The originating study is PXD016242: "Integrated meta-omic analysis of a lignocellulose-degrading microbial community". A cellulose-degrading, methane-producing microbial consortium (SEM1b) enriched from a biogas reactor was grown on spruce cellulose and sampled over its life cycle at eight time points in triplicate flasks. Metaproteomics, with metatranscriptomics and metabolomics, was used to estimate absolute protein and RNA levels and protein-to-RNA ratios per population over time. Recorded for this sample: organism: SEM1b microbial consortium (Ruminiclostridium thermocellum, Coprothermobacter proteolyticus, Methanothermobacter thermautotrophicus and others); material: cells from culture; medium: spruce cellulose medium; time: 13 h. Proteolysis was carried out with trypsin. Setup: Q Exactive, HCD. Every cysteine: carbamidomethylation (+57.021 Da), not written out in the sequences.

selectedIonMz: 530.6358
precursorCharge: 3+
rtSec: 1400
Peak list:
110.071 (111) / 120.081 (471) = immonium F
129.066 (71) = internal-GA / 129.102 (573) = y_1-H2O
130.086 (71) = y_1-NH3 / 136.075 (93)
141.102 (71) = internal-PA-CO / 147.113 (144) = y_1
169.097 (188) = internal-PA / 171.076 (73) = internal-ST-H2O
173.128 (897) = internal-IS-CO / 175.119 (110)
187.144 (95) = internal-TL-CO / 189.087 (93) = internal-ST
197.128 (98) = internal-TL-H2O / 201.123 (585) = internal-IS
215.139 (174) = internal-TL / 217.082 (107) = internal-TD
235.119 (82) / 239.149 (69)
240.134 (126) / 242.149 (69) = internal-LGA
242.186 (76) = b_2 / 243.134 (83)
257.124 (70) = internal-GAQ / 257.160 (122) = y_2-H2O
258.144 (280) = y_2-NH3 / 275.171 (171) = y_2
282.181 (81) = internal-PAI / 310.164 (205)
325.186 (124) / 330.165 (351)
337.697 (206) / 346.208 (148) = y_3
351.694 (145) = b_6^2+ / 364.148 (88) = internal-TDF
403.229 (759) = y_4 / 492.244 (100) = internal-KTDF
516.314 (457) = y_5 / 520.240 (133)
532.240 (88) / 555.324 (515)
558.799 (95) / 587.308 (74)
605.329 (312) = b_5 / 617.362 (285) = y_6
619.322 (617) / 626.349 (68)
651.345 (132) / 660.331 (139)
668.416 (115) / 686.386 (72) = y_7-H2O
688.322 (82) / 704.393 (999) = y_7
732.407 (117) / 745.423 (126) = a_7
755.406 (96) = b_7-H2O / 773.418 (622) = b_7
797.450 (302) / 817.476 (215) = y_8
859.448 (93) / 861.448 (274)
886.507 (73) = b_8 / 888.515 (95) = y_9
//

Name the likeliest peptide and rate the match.
IKTDFPAISTLGAQK (99%)

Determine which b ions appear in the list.
b2, b5, b6, b7 and b8.

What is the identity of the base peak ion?
What appears at m/z 704.393 is y_7, namely the last 7 residues (STLGAQK), charge 1+.

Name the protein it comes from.
Methenyltetrahydromethanopterin cyclohydrolase (mch, O26867, Methanothermobacter thermautotrophicus), residues 82 to 96.

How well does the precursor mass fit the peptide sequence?
The m/z calculates to 530.6348, so the error is +2.0 ppm.